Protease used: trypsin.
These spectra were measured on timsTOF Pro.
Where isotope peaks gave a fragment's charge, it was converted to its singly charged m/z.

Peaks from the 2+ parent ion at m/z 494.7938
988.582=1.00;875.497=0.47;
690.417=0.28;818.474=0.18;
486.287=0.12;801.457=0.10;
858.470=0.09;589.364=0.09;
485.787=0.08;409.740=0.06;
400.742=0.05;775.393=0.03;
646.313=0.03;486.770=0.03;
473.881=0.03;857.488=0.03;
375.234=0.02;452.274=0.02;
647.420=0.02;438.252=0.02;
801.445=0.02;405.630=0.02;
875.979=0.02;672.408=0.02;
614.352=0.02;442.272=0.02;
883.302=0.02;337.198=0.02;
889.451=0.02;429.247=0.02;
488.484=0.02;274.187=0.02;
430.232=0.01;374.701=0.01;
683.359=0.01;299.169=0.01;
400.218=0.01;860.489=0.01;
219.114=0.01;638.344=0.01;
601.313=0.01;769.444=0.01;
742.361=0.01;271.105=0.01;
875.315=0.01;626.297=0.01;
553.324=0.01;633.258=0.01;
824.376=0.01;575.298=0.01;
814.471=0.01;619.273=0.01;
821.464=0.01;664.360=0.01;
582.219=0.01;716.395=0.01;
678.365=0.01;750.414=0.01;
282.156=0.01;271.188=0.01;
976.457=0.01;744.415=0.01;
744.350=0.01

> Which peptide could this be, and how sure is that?
1. IGQTK(hib)TVR | 0.90

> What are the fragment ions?
988.582 is precursor+ | 875.497 is y7+ | 690.417 is y5+ | 818.474 is y6+ | 486.287 is precursor-NH3++ | 858.470 is y7-NH3+ | 589.364 is y4+ | 485.787 is precursor-H2O++ | 409.740 is y6++ | 400.742 is y6-H2O++ | 857.488 is y7-H2O+ | 375.234 is y3+ | 438.252 is y7++ | 801.445 is y6-NH3+ | 672.408 is y5-H2O+ | 614.352 is b5+ | 337.198 is y5-NH3++ | 429.247 is y7-H2O++ | 274.187 is y2+ | 299.169 is b3+ | 400.218 is b4+ | 814.471 is b7+

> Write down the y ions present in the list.
y2, y3, y4, y5, y6 and y7.

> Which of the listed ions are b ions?
b3, b4, b5 and b7.

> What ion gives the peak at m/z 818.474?
The signal at m/z 818.474 corresponds to y6+, namely the last 6 residues (QTKTVR), charge 1+.

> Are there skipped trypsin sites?
Zero.